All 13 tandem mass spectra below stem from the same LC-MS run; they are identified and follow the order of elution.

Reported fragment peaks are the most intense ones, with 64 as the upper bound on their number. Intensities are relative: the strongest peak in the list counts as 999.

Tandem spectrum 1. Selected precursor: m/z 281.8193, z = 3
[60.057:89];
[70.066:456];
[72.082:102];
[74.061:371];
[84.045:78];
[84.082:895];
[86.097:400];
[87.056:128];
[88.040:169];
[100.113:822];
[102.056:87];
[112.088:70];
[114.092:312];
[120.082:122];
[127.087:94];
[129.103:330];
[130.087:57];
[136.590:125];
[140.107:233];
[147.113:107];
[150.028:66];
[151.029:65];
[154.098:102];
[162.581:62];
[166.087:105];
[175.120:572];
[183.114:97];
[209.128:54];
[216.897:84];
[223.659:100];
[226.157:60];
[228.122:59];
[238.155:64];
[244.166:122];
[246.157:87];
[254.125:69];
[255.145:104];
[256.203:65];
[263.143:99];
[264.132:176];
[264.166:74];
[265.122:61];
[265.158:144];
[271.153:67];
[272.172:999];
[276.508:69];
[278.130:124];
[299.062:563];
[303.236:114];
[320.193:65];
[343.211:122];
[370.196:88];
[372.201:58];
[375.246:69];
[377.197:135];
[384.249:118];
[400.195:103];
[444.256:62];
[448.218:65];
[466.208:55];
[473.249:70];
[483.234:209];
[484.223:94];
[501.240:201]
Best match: NRETAPR - 95%
Mods: none
Fragment assignments:
272.172 → y2
175.120 → y1
70.066 → immonium P
74.061 → immonium T
483.234 → b4-H2O
501.240 → b4
87.056 → a1
136.590 → y2²⁺
278.130 → b5-NH3²⁺
343.211 → y3
255.145 → y2-NH3
400.195 → b3
102.056 → immonium E
84.045 → immonium E-H2O
112.088 → immonium R-NH3
473.249 → a4
254.125 → b2-NH3
271.153 → b2
444.256 → y4
372.201 → a3

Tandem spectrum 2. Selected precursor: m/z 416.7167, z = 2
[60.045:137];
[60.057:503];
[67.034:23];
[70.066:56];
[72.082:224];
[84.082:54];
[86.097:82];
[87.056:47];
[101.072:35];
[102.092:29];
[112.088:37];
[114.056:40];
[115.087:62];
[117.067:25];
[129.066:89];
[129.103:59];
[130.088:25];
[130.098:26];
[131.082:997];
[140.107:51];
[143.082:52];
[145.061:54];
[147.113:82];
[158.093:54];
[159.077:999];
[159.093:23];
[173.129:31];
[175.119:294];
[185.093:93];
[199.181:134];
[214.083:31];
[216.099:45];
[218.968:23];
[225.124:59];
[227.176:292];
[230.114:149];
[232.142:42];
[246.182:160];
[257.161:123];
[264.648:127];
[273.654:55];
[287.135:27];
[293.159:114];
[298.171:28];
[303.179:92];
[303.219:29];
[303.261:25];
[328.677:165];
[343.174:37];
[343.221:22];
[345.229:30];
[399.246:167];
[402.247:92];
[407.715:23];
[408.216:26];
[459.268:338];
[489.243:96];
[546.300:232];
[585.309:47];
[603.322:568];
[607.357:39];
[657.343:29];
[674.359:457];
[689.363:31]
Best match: SAAGSGGLGR - 99%
Mods: none
Fragment assignments:
159.077 → b2
131.082 → a2
603.322 → y7
674.359 → y8
459.268 → y5
175.119 → y1
546.300 → y6
328.677 → y8-H2O²⁺
230.114 → b3
60.045 → a1
264.648 → y6-H2O²⁺
293.159 → y7-H2O²⁺
402.247 → y4
129.066 → int AG
86.097 → immonium L/I
115.087 → int AA-CO
273.654 → y6²⁺
158.093 → y1-NH3
145.061 → int GS
143.082 → int AA
585.309 → y7-H2O
216.099 → int AGS
232.142 → y2
112.088 → immonium R-NH3
101.072 → int AG-CO
345.229 → y3
287.135 → b4
117.067 → int GS-CO
407.715 → precursor-H2O²⁺

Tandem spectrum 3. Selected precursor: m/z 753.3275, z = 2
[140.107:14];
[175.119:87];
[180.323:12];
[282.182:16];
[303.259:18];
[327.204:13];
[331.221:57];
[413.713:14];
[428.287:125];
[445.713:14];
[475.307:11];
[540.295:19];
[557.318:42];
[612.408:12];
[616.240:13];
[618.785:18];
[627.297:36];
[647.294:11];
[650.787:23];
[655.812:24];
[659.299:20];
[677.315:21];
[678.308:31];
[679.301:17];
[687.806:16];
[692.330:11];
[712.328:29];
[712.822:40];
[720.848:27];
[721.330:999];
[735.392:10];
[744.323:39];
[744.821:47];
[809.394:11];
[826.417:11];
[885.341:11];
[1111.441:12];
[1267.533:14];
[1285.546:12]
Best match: MGPSGGEGM[Oxidation]EPERR - 90%
Mods: oxidation on M9
Fragment assignments:
721.330 → precursor-CH4SO²⁺
175.119 → y1
331.221 → y2
744.821 → precursor-NH3²⁺
557.318 → y4
744.323 → precursor-H2O²⁺
627.297 → y12-CH4SO²⁺
655.812 → y13-CH4SO²⁺
650.787 → y12-NH3²⁺
659.299 → y12²⁺
540.295 → y4-NH3
679.301 → y13-NH3²⁺
687.806 → y13²⁺
413.713 → y7-CH4SO²⁺
445.713 → y7²⁺
1267.533 → b13-CH4SO
616.240 → b7
1111.441 → b12-CH4SO
826.417 → y7-CH4SO
885.341 → b10-CH4SO

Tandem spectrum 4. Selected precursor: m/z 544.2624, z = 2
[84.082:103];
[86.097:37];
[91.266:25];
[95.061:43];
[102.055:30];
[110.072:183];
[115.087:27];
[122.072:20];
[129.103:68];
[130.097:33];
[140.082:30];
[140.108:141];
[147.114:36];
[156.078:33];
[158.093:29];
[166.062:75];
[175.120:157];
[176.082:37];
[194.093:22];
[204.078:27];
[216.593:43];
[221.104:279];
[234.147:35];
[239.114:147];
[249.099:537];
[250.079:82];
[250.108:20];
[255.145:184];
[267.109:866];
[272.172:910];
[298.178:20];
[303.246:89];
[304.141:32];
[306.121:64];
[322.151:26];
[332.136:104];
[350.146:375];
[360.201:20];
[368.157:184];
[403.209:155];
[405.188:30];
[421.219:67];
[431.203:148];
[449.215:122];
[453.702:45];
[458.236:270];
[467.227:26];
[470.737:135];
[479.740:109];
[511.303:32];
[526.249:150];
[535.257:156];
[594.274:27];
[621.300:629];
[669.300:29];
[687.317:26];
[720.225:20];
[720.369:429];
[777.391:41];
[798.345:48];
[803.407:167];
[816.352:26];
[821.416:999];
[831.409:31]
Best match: EHTVYGEPR - 99%
Mods: none
Fragment assignments:
821.416 → y7
272.172 → y2
267.109 → b2
621.300 → y5
249.099 → b2-H2O
720.369 → y6
350.146 → b3-H2O
458.236 → y4
368.157 → b3
255.145 → y2-NH3
110.072 → immonium H
803.407 → y7-H2O
175.120 → y1
535.257 → precursor-H2O²⁺
239.114 → a2
470.737 → y8-H2O²⁺
449.215 → b4-H2O
479.740 → y8²⁺
798.345 → b7-H2O
102.055 → a1
669.300 → b6-H2O
158.093 → y1-NH3
687.317 → b6
467.227 → b4
816.352 → b7

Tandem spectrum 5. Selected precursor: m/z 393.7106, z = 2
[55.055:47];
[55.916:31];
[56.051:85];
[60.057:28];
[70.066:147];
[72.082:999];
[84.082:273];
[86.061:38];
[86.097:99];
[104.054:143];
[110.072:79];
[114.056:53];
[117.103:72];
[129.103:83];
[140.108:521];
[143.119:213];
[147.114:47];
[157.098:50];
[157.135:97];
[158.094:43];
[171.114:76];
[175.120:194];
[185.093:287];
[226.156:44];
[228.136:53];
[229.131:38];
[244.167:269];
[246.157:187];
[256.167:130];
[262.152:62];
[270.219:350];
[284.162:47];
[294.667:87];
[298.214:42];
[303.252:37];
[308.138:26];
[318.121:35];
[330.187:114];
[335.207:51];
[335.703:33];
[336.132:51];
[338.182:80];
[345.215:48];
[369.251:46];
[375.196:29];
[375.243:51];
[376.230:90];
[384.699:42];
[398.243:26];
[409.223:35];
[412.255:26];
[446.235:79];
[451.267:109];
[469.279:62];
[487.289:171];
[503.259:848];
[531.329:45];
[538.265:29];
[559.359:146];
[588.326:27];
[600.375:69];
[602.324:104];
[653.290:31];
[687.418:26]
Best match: [Acetyl]-AAVGAEAR - 99%
Mods: acetylation on the N-terminus
Fragment assignments:
72.082 → immonium V
503.259 → y5
185.093 → b2
143.119 → int AV-CO
175.120 → y1
246.157 → y2
256.167 → a3
602.324 → y6
446.235 → y4
171.114 → int AV
228.136 → int AVG
114.056 → b1
157.098 → a2
284.162 → b3
158.094 → y1-NH3
229.131 → y2-NH3
86.061 → a1
375.196 → y3

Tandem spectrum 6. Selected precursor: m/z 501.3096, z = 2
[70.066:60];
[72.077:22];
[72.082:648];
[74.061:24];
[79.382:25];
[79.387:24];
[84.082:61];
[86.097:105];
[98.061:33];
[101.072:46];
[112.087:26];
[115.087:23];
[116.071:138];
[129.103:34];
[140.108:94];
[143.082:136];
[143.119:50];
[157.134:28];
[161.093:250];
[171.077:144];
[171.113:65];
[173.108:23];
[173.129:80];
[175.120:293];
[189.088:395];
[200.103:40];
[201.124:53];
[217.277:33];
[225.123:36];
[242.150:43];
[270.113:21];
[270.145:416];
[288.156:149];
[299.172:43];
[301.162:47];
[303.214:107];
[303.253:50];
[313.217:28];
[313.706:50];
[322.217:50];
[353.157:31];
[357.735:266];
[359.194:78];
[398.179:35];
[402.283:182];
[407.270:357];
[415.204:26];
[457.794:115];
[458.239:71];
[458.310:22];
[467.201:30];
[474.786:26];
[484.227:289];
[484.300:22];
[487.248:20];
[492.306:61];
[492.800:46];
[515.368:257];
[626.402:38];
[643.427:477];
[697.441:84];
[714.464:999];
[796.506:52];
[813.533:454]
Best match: STVAQLVKR - 99%
Mods: none
Fragment assignments:
714.464 → y6
72.082 → immonium V
643.427 → y5
813.533 → y7
270.145 → b3-H2O
189.088 → b2
407.270 → y7²⁺
175.120 → y1
357.735 → y6²⁺
515.368 → y4
161.093 → a2
402.283 → y3
288.156 → b3
171.077 → b2-H2O
457.794 → y8²⁺
303.214 → y2
86.097 → immonium L/I
697.441 → y6-NH3
173.129 → int TV-CO
359.194 → b4
171.113 → int VA
84.082 → immonium K-NH3
492.306 → precursor-H2O²⁺
201.124 → int TV
796.506 → y7-NH3
143.119 → int VA-CO
313.706 → y5-NH3²⁺
322.217 → y5²⁺
492.800 → precursor-NH3²⁺
101.072 → immonium Q
299.172 → int VAQ
242.150 → int QL
200.103 → int AQ
626.402 → y5-NH3
112.087 → immonium R-NH3
74.061 → immonium T
487.248 → b5

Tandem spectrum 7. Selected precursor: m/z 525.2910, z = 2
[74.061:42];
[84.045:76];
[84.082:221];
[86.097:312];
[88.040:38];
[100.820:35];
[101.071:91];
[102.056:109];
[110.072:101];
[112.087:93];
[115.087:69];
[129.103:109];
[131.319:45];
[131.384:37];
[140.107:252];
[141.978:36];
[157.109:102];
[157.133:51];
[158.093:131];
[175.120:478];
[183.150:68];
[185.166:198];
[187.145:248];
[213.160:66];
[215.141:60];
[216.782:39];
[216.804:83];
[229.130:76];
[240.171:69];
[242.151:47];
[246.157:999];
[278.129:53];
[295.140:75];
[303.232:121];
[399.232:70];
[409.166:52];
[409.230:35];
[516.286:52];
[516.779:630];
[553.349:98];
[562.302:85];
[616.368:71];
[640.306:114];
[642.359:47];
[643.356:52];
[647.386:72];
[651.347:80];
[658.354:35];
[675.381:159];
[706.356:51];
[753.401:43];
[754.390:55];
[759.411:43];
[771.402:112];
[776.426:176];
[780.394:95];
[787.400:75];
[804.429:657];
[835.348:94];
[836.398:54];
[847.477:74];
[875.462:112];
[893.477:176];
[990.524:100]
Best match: RIEYIEAR - 99%
Mods: none
Fragment assignments:
246.157 → y2
804.429 → b6
516.779 → precursor-NH3²⁺
175.120 → y1
86.097 → immonium L/I
893.477 → y7
675.381 → b5
158.093 → y1-NH3
875.462 → b7
102.056 → immonium E
157.109 → y1-H2O
780.394 → y6
112.087 → immonium R-NH3
562.302 → b4
651.347 → y5
229.130 → y2-NH3
84.045 → immonium E-H2O
787.400 → b6-NH3
647.386 → a5
399.232 → b3
516.286 → precursor-H2O²⁺
658.354 → b5-NH3

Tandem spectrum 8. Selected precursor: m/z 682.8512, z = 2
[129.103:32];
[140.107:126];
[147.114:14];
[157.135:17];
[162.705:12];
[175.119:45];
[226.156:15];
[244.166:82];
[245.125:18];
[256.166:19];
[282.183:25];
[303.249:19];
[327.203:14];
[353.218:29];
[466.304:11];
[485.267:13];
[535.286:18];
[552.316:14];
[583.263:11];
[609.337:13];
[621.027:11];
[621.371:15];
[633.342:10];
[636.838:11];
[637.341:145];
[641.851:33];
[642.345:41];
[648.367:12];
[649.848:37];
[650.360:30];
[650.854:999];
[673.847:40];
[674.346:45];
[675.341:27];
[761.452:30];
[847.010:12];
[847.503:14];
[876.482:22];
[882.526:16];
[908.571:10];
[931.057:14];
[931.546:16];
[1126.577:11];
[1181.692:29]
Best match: M[Oxidation]ANRDLLSSVSR - 90%
Mods: oxidation on M1
Fragment assignments:
650.854 → precursor-CH4SO²⁺
175.119 → y1
674.346 → precursor-NH3²⁺
673.847 → precursor-H2O²⁺
761.452 → y7
876.482 → y8
245.125 → y2-NH3
535.286 → y5
609.337 → y11²⁺
648.367 → y6

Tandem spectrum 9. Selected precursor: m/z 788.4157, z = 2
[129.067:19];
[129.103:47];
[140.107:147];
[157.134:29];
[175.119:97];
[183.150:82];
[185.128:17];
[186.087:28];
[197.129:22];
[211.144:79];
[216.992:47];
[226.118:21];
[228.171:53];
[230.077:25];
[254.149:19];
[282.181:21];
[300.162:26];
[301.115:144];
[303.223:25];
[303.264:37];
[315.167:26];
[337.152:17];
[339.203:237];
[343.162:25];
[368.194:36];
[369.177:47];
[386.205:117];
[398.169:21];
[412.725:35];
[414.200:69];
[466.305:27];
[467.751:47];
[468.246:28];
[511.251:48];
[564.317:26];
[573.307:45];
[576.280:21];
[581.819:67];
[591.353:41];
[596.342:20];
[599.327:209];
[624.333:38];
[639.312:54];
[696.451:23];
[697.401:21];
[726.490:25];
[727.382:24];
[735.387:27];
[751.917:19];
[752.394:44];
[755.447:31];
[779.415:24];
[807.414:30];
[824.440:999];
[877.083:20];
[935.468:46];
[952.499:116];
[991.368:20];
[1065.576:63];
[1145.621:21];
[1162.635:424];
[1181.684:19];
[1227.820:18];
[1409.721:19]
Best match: AGGDLPLQPQPGGAAAR - 99%
Mods: none
Fragment assignments:
824.440 → y9
1162.635 → y12
339.203 → int PLQ
599.327 → y7
301.115 → b4
386.205 → a5
952.499 → y10
175.119 → y1
183.150 → int LP-CO
211.144 → int LP
414.200 → b5
581.819 → y12²⁺
1065.576 → y11
511.251 → b6
935.468 → y10-NH3
573.307 → y12-NH3²⁺
752.394 → b8
624.333 → b7
412.725 → y9²⁺
807.414 → y9-NH3
468.246 → y10-NH3²⁺
186.087 → b3
300.162 → y3-NH3
564.317 → int PLQPQ
230.077 → int GGD
343.162 → int GGDL
779.415 → precursor-H2O²⁺
727.382 → y8
1145.621 → y12-NH3
226.118 → int QP
596.342 → a7
129.067 → b2

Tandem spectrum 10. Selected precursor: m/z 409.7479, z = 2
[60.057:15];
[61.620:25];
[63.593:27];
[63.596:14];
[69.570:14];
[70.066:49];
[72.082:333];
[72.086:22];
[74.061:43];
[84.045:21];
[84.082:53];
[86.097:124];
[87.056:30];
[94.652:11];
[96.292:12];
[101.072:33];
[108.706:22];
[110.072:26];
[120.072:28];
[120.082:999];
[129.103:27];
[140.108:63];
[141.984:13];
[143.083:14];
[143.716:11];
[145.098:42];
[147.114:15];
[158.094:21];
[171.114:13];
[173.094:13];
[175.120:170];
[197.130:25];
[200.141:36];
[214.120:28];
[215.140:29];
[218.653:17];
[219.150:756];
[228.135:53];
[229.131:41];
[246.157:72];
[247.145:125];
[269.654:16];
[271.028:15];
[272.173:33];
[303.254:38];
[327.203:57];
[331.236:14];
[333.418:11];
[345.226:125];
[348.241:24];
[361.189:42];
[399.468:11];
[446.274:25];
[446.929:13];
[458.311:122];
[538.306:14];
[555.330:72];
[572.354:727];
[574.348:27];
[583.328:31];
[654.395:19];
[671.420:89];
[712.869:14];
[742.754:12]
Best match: FVNLVAR - 99%
Mods: none
Fragment assignments:
120.082 → immonium F
219.150 → a2
572.354 → y5
72.082 → immonium V
175.120 → y1
345.226 → y3
247.145 → b2
86.097 → immonium L/I
458.311 → y4
671.420 → y6
555.330 → b5-H2O
246.157 → y2
327.203 → int VNL
228.135 → int NL
361.189 → b3
229.131 → b2-H2O
200.141 → int NL-CO
87.056 → immonium N
214.120 → int VN
158.094 → y1-NH3
654.395 → y6-NH3
171.114 → int VA

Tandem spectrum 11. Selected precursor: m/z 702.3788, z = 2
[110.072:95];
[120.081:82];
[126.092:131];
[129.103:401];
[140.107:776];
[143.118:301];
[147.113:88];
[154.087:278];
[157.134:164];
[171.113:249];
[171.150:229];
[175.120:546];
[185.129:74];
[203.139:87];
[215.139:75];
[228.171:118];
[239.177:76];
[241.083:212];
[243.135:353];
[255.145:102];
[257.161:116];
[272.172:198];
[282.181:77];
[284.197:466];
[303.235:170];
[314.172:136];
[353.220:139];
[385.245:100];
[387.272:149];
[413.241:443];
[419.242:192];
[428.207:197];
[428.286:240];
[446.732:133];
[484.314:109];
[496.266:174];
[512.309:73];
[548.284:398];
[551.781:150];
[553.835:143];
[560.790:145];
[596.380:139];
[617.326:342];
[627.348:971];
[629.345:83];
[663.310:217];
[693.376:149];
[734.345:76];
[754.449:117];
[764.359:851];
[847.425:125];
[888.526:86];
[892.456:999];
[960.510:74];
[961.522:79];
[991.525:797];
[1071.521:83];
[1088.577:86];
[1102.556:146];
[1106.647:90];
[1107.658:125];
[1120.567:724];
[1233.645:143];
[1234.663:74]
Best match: GLIEVKTDEFPR - 99%
Mods: none
Fragment assignments:
892.456 → y7
764.359 → y6
991.525 → y8
1120.567 → y9
175.120 → y1
284.197 → b3
413.241 → b4
548.284 → y4
243.135 → int IE
617.326 → y10²⁺
143.118 → a2
171.113 → b2
663.310 → y5
272.172 → y2
419.242 → y3
496.266 → y8²⁺
551.781 → y9-H2O²⁺
693.376 → precursor-H2O²⁺
1102.556 → y9-H2O
560.790 → y9²⁺
1233.645 → y10
446.732 → y7²⁺
228.171 → int VK
484.314 → a5
255.145 → y2-NH3
385.245 → a4
120.081 → immonium F
215.139 → int IE-CO
512.309 → b5

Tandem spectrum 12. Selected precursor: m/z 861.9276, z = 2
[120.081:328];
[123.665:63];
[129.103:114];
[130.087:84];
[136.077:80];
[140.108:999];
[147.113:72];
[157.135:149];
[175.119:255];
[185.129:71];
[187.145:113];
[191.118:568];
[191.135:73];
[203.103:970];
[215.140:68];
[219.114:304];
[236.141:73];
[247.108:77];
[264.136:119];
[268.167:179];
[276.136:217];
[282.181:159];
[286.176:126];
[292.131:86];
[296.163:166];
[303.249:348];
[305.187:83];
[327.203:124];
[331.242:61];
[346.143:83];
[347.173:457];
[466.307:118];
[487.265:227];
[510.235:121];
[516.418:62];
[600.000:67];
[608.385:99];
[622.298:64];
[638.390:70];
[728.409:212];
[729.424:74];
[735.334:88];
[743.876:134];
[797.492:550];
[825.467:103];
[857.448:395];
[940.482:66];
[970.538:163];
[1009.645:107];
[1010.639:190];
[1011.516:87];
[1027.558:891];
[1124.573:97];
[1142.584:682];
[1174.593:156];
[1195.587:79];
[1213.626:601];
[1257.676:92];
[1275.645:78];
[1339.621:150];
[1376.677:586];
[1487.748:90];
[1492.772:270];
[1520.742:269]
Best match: AFQYADGLEQLRGAPS - 99%
Mods: none
Fragment assignments:
203.103 → y2
1027.558 → y10
1142.584 → y11
1213.626 → y12
1376.677 → y13
191.118 → a2
347.173 → b3
857.448 → y8
120.081 → immonium F
219.114 → b2
1520.742 → b14
487.265 → y5
276.136 → int FQ
728.409 → y7
970.538 → y9
743.876 → y14-H2O²⁺
510.235 → b4
264.136 → int QY-CO
1124.573 → y11-H2O
292.131 → int QY
136.077 → immonium Y

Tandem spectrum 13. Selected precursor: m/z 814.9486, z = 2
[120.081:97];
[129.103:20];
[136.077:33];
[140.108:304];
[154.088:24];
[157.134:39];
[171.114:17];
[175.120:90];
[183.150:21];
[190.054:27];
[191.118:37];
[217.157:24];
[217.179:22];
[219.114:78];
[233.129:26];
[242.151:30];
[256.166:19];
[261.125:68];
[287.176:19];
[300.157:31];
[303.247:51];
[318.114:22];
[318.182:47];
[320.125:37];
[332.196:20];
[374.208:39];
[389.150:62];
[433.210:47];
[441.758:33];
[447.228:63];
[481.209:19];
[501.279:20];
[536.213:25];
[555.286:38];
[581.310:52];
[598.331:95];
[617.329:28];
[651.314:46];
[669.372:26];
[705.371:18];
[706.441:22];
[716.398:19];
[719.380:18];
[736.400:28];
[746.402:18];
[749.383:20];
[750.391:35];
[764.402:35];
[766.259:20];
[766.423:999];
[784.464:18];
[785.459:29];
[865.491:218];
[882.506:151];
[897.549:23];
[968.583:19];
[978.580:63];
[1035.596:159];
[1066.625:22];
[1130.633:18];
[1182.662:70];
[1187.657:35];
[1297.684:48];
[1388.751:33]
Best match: FALDFGLVPAPPAGTR - 90%
Mods: none
Fragment assignments:
766.423 → y8
865.491 → y9
1035.596 → y11
120.081 → immonium F
598.331 → y6
175.120 → y1
219.114 → b2
1182.662 → y12
978.580 → y10
447.228 → b4
581.310 → y6-NH3
1297.684 → y13
318.182 → int FGL
433.210 → int LDFG
651.314 → b6
320.125 → int DFG
191.118 → a2
764.402 → b7
300.157 → int ALD
736.400 → a7
669.372 → y7
332.196 → b3
749.383 → y8-NH3
501.279 → y5
746.402 → b7-H2O
171.114 → int GL

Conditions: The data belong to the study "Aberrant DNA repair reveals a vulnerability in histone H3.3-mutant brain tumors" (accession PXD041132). Derived from Homo sapiens. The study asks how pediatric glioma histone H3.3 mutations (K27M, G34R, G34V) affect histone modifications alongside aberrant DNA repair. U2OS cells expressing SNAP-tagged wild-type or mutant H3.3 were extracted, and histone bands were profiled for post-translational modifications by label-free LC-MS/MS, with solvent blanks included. Sample details: strain: U2OS; material: cells (histone gel bands from total extract). Digestion protease: trypsin. MS2 spectra: HCD, acquired on Q Exactive HF.